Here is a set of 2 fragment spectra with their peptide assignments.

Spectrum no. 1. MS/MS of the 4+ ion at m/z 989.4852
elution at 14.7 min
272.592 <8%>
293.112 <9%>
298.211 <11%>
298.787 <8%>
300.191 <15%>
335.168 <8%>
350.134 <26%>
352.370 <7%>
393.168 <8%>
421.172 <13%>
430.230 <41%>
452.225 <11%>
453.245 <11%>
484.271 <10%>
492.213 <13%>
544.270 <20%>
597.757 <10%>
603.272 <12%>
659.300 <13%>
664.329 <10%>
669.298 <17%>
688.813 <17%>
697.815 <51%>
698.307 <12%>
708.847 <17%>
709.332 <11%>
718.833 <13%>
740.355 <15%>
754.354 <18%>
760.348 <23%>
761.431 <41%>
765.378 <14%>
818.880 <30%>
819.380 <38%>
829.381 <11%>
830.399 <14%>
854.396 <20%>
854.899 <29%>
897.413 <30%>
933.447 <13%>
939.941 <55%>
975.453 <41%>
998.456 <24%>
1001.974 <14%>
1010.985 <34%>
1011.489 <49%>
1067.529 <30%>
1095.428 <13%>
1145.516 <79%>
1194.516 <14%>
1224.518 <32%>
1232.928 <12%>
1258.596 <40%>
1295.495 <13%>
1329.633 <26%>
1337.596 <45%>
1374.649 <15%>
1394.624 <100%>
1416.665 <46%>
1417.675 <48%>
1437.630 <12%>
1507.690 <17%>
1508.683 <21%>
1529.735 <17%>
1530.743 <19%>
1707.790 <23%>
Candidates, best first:
* TVVFAYHDMGCLGIEALLAAGYEISAIFTHTDNPGEK picked at isotope +1 (very strong, 99%)
Elemental formula: C178H269N43O55S2 | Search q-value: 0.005 | Species: Escherichia coli | Neutral mass: 3953.912 Da (M+1 peak) | Residues whose order the peaks leave open: T1-V3, F4-D8, M9-C11, G21-E23, P34-K37
Assignments: 1394.624 b13, 1145.516 y10, 939.941 y17(2+), 697.815 b13(2+), 1011.489 y19(2+) M+1, 1417.675 y13 M+1, 1416.665 y13, 1337.596 b12, 975.453 y18(2+), 430.230 y4, 1258.596 y11, 819.380 b15(2+) M+1, 1010.985 y19(2+), 1224.518 b11, 897.413 y8, 1067.529 y20(2+), 818.880 b15(2+), 854.899 b16(2+) M+1, 1329.633 y12, 350.134 GYE internal, 998.456 y9, 760.348 y7, 1707.790 b16, 1508.683 b14 M+1, 854.396 b16(2+), 544.270 y5, 1530.743 y14 M+1, 754.354 b14(2+), 669.298 b12(2+), 1529.735 y14, 688.813 b13-H2O(2+), 708.847 y13(2+), 1507.690 b14, 300.191 b3, 1001.974 y19-H2O(2+), 765.378 y14(2+), 659.300 y6, 421.172 AGYE internal, 933.447 b8, 298.211 ALL internal, 293.112 YE internal

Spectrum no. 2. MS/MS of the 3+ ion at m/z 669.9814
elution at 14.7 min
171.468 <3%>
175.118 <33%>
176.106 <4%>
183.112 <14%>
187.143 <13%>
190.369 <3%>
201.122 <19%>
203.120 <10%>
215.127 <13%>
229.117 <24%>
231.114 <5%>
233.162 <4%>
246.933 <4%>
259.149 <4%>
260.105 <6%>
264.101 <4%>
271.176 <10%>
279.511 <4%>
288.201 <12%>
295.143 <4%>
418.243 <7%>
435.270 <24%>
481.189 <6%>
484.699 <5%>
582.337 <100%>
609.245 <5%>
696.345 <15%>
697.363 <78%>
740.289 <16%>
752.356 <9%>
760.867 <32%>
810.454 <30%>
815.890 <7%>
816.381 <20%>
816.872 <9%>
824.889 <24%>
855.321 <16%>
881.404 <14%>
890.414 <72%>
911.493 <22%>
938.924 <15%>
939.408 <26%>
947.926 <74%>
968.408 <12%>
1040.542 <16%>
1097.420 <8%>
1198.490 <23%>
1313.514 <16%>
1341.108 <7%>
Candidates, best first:
* IDMQETIDETLDFFLR and a sodium ion in place of a proton (+21.982 Da), position not fixed by the fragments (strong, 90%)
Species: Escherichia coli | Neutral mass: 2006.922 Da
Assignments: 582.337 y4, 697.363 y5, 947.926 y15(2+), 890.414 y14(2+), 175.118 y1, 760.867 y12(2+), 810.454 y6, 939.408 y15-NH3(2+), 824.889 y13(2+), 435.270 y3, 229.117 b2, 1198.490 b10, 911.493 y7, 816.381 y13-NH3(2+), 201.122 a2, 1040.542 y8, 938.924 y15-H2O(2+), 696.345 y11(2+), 881.404 y14-H2O(2+), 968.408 b8, 288.201 y2, 271.176 y2-NH3, 752.356 y12-NH3(2+), 815.890 y13-H2O(2+), 418.243 y3-NH3, 260.105 MQ internal, 481.189 ETID(na) internal, 295.143 FF internal

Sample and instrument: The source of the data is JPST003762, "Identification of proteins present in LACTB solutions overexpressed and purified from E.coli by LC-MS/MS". Sample species: Escherichia coli. Recorded for this sample: material: purified recombinant LACTB protein solution; genotype: LACTB S164A mutant (catalytic serine removed). For digestion, trypsin was used. MS/MS on Q Exactive, fragmentation by HCD.